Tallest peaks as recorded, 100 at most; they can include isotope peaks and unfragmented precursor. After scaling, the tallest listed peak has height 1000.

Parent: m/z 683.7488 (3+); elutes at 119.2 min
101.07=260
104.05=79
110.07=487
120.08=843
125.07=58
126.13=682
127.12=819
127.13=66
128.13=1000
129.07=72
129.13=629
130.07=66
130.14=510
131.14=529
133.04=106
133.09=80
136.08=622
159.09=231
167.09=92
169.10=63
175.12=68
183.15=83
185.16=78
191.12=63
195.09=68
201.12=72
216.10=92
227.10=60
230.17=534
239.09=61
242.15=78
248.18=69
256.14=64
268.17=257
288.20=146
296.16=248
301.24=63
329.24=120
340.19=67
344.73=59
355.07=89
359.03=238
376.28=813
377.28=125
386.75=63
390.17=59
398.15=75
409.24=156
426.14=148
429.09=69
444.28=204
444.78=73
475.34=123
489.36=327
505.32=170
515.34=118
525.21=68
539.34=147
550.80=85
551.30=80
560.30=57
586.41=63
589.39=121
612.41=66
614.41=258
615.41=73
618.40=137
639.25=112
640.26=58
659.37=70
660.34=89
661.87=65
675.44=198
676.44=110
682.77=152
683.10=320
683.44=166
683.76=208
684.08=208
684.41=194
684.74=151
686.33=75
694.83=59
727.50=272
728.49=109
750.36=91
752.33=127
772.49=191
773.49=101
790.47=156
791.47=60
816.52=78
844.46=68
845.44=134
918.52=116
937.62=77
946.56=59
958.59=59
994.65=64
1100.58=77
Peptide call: (+229.16)-VVSVLPIGHQDWLK(+229.16) (secure, 99%)
Modified residues: a TMT 6/10/11-plex tag on the N-terminus and a TMT 6/10/11-plex tag on K14
Precursor mass error: +2.8 ppm
Cleavages seen: 11 of 13
Precursor neutral mass: 2048.225 Da
Order not fixed by the main ion series: V2-S3, P6-I7
Assigned peaks: 101.07 [imm. Q], 110.07 [imm. H], 126.13 [reporter], 127.12 [reporter], 127.13 [reporter], 128.13 [reporter], 129.13 [reporter], 130.14 [reporter], 131.14 [reporter], 159.09 [imm. W], 230.17 [intact tag], 268.17 [int. PIG], 301.24 [a(1)], 329.24 [b(1)], 376.28 [y(1)], 377.28 [y(1) M+1], 489.36 [y(2)], 515.34 [b(3)], 586.41 [a(4)], 614.41 [b(4)], 615.41 [b(4) M+1], 661.87 [y(9)²⁺], 675.44 [y(3)], 676.44 [y(3) M+1], 727.50 [b(5)], 790.47 [y(4)], 791.47 [y(4) M+1], 918.52 [y(5)], 937.62 [b(7)], 994.65 [b(8)]

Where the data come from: Species: Canis lupus. The sample: material: serum. Protease for the digest: trypsin. The mass spectrometer used for acquisition was Q Exactive.